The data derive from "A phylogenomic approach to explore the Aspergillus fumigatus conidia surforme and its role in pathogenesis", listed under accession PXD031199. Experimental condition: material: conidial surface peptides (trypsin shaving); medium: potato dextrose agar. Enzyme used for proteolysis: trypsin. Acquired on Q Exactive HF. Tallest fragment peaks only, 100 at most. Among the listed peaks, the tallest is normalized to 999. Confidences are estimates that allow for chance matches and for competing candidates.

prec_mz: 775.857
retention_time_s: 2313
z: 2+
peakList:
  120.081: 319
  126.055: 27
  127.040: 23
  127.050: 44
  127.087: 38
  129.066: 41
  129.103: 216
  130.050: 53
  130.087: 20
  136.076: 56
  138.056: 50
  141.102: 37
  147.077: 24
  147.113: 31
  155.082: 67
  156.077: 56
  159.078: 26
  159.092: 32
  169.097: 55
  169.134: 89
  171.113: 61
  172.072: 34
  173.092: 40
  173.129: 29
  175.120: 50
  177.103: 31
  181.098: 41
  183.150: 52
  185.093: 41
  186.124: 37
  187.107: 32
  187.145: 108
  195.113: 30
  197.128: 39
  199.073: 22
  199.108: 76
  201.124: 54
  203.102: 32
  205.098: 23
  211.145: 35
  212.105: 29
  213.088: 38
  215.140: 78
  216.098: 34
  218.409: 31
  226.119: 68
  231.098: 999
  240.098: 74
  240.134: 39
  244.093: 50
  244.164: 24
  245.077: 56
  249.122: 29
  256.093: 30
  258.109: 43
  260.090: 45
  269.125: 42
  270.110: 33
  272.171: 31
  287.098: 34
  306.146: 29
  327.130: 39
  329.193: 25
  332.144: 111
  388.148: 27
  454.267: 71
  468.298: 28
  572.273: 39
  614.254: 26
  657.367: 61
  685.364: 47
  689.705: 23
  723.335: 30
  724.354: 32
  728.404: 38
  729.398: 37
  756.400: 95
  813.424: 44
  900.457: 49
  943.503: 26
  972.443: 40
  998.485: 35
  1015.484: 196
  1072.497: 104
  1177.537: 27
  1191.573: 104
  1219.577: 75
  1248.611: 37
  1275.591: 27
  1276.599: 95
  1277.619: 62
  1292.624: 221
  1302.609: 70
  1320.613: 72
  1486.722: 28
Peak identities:
231.098,y2 +PD
332.144,y3 +T
173.092,b2 +TA
329.193,b3 +R
572.273,b5 +EN
685.364,b6 +L
756.400,b7 +A
813.424,b8 +G
900.457,b9 +S
1015.484,b10 +D
1072.497,b11 +G
1219.577,b12 +F
1320.613,b13 +T
213.088,y2-H2O
155.082,b2-H2O
1302.609,b13-H2O
657.367,a6
728.404,a7
1191.573,a12
1292.624,a13
216.098,internal-AGS
260.090,internal-GSD
306.146,internal-GFT
120.081,Imm-F
ID: TARENLAGSDGFTPD [confident]
Modifications: none
Specificity: one end was not made by the enzyme